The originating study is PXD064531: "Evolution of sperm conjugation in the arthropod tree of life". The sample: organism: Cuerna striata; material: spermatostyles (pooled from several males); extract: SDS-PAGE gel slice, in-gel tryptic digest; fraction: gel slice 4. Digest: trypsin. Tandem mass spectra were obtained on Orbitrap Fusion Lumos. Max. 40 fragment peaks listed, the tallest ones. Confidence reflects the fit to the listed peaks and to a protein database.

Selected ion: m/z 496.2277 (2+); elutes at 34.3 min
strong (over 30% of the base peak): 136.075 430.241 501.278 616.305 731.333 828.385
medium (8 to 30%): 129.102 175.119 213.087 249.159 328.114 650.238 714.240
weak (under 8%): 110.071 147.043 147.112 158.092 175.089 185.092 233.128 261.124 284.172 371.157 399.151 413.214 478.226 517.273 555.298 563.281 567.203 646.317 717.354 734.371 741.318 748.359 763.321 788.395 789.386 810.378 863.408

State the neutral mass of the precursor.
990.441 Da, obtained as 2 × (m/z − 1.00728).

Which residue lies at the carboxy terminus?
It is arginine (R).

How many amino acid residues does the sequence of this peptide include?
It has 9 residues.

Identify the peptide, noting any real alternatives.
YPDDAPSAR, very strong

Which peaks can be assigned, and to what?
828.385 is y8, 731.333 is y7, 501.278 is y5, 136.075 is immonium Y, 616.305 is y6, 430.241 is y4, 328.114 is PDD internal, 213.087 is PD internal, 175.119 is y1, 185.092 is PS internal, 233.128 is a2, 399.151 is PDDA internal, 413.214 is y4-NH3, 810.378 is y8-H2O, 261.124 is b2, 158.092 is y1-NH3, 371.157 is DAPS internal

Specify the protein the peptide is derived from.
UBC core domain-containing protein (g.26048, A0A1B6GLR6, Cuerna arida), residues 74 to 82.

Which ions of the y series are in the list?
y1, y4, y5, y6, y7 and y8.